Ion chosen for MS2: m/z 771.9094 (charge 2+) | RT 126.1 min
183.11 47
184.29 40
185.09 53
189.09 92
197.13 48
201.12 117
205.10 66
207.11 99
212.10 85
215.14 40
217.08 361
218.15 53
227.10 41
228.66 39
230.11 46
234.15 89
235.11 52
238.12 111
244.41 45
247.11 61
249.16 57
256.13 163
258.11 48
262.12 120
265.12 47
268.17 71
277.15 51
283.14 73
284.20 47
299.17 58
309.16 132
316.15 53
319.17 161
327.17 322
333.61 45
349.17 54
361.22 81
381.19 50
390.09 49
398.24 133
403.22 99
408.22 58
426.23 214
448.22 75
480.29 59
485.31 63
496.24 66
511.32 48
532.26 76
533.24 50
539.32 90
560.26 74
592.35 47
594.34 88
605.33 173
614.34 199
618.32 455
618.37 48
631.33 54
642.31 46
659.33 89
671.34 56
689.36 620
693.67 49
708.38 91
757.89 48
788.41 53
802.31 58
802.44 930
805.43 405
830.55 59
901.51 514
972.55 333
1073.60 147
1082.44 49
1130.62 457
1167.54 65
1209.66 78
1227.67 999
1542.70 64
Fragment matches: {"a2": 189.09, "internal-VP": 197.13, "internal-GTA-18": 212.10, "b2": 217.08, "internal-GTA": 230.11, "internal-PGT-18": 238.12, "internal-PGT": 256.13, "internal-AVL": 284.20, "b3": 316.15, "y3": 319.17, "internal-PGTA": 327.17, "internal-PGTAV": 426.23, "y4": 448.22, "internal-PGTAVL": 539.32, "y13-18^2+": 605.33, "y13^2+": 614.34, "y6": 618.32, "b7": 642.31, "y7-18": 671.34, "y7": 689.36, "y8": 802.44, "y9": 901.51, "y10": 972.55, "y11": 1073.60, "y12": 1130.62, "y13-18": 1209.66, "y13": 1227.67}
Peptide matches:
1. TDVPGTAVLAGIEGSR, high, 99%
Molecular formula: C65H111N19O24; Calculated mass: 1541.8049 Da; Backbone bonds with an ion: 11 of 15; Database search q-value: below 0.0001; Measured neutral mass: 1541.804 Da; Stretches of unproven order: T1-D2, G11-I12, G14-R16

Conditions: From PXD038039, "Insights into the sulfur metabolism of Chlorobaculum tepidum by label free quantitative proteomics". The sample was prepared from Chlorobaculum tepidum TLS. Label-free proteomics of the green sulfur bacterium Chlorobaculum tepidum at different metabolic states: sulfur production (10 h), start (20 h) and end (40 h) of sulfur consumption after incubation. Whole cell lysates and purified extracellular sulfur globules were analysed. Experimental condition: material: whole cell lysate; time: 40 hours post incubation. Protease: trypsin. Fragmentation technique: HCD.